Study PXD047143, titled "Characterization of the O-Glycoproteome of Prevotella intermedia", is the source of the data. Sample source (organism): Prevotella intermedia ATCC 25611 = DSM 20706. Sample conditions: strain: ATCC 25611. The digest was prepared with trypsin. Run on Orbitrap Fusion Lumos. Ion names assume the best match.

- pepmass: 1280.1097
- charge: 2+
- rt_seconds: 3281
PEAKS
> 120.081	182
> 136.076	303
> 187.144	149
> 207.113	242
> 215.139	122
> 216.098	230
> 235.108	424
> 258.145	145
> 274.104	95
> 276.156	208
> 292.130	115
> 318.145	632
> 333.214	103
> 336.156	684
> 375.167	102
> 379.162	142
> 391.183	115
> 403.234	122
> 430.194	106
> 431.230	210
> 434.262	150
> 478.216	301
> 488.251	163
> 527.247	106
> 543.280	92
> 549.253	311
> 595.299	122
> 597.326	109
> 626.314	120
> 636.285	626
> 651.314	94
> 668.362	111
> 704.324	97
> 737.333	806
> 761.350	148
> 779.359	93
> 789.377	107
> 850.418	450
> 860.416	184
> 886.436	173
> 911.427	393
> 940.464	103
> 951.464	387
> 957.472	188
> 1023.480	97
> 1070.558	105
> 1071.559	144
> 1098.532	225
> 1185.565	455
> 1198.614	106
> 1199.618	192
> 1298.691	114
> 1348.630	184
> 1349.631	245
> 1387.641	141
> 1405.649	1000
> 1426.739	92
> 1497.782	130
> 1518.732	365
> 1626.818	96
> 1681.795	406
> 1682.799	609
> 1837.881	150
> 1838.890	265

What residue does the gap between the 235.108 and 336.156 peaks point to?
Observed 101.048, residue mass 101.048, matched to threonine (T).

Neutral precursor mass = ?
Evaluating 2 × (m/z − 1.00728) gives 2558.205 Da.

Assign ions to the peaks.
* 276.156 = y2
* 391.183 = y3
* 478.216 = y4
* 549.253 = y5
* 636.285 = y6
* 737.333 = y7
* 850.418 = y8
* 951.464 = y9
* 1098.532 = y10
* 1185.565 = y11
* 1348.630 = y12
* 1405.649 = y13
* 1518.732 = y14
* 1681.795 = y15
* 1837.881 = y17
* 235.108 = b2
* 336.156 = b3
* 779.359 = b8
* 258.145 = y2-H2O
* 1387.641 = y13-H2O
* 318.145 = b3-H2O
* 431.230 = b4-H2O
* 488.251 = b5-H2O
* 704.324 = b7-H2O
* 761.350 = b8-H2O
* 860.416 = b9-H2O
* 1023.480 = b10-H2O
* 207.113 = a2
* 187.144 = TI-CO internal
* 215.139 = TI internal
* 274.104 = GSE internal
* 120.081 = immonium F
* 136.076 = immonium Y
* 1349.631 = y12 isotope
* 1682.799 = y15 isotope
* 1838.890 = y17 isotope

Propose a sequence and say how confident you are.
AYTIGSEGVYIGYSFTLTSASDEK [0.99]

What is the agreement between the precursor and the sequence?
m/z (calc) = 1280.1105; error = -0.6 ppm.

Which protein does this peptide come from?
Hemin-binding protein (CTM58_03705, A0A2M8TTK8), residues 158 to 181 (shared; other genes: 11).

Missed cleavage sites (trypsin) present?
None.